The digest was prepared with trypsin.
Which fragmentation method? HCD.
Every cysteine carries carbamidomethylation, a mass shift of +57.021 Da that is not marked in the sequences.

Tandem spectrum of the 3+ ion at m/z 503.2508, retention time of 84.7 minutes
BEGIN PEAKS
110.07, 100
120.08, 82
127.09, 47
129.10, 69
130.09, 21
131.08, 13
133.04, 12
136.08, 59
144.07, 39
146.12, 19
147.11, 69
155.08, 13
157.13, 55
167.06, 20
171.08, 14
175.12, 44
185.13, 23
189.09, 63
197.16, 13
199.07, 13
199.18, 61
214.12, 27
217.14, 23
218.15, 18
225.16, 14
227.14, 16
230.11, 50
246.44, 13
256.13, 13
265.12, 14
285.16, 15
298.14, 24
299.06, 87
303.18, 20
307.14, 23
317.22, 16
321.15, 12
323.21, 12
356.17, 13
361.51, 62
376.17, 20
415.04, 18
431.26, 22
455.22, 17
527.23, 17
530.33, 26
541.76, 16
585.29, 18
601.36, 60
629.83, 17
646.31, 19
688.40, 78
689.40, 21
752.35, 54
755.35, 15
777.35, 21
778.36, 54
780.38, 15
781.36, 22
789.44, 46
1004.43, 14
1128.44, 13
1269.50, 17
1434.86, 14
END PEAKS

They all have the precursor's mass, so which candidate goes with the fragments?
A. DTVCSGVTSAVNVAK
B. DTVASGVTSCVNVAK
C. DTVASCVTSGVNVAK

A, peptide DTVCSGVTSAVNVAK. Matching b and y ions: 8 for A, 5 for B and 5 for C.

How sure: secure
Peak identities: [(129.10, "y1-H2O"), (130.09, "y1-NH3"), (133.04, "imm(C(cam))"), (147.11, "y1"), (189.09, "a2"), (199.07, "b2-H2O"), (218.15, "y2"), (285.16, "internal AVN"), (298.14, "b3-H2O"), (317.22, "y3"), (431.26, "y4"), (530.33, "y5"), (601.36, "y6"), (688.40, "y7"), (789.44, "y8")]